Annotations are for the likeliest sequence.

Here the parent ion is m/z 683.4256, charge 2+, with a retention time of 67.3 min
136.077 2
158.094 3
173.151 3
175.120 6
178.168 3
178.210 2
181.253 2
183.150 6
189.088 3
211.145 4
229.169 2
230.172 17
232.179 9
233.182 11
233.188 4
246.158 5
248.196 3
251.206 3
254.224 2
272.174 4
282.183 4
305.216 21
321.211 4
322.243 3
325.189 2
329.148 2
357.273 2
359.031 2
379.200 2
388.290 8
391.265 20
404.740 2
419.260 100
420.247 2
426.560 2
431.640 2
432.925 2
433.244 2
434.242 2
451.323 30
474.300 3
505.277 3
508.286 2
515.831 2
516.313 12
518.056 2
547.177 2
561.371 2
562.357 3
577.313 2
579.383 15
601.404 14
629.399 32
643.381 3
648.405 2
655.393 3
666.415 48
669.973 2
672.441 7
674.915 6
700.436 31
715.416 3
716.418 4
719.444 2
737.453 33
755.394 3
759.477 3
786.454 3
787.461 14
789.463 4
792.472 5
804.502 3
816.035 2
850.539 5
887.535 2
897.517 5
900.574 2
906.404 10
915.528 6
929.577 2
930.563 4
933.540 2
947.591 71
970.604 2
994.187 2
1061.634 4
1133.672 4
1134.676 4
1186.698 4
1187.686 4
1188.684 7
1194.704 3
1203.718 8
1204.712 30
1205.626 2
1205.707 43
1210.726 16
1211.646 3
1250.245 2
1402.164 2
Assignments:
int. PL-CO 183.150
int. PL 211.145
int. PLA 282.183
intact tag 305.216
a1 391.265
b1 419.260
y1 451.323
y6^2+ 474.300
b2 516.313
y2-H2O 561.371
y2-NH3 562.357
y2 579.383
a3 601.404
b3 629.399
y3-H2O 648.405
y3 666.415
a4 672.441
p-NH3^2+ 674.915
b4 700.436
y4-H2O 719.444
y4 737.453
a5 759.477
b5 787.461
y5 850.539
a6 887.535
b6-H2O 897.517
b6 915.528
y6-H2O 929.577
y6-NH3 930.563
y6 947.591
Best hit: [+304.2071]-NPLASQK[+304.2071], very high, 99%
Mods: a TMTpro tag on the N-terminus and a TMTpro tag on K7
Chemical formula: C48[13C]14H106N12[15N]4O17
Precursor error: +6.8 ppm
Matched intensity: 61%
Bonds covered: 6 of 6
From protein: Glutamate receptor-interacting protein 1 (Grip1, Q925T6)
Position in protein: 1084-1090
Observed mass: 1364.837 Da

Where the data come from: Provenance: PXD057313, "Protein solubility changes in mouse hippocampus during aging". The analysed material came from Mus musculus. Experimental condition: run type: fraction series; material: hippocampus; fraction: 7. Digestion of the proteins employed trypsin. Fragmentation by HCD; spectra measured on Orbitrap Exploris 480.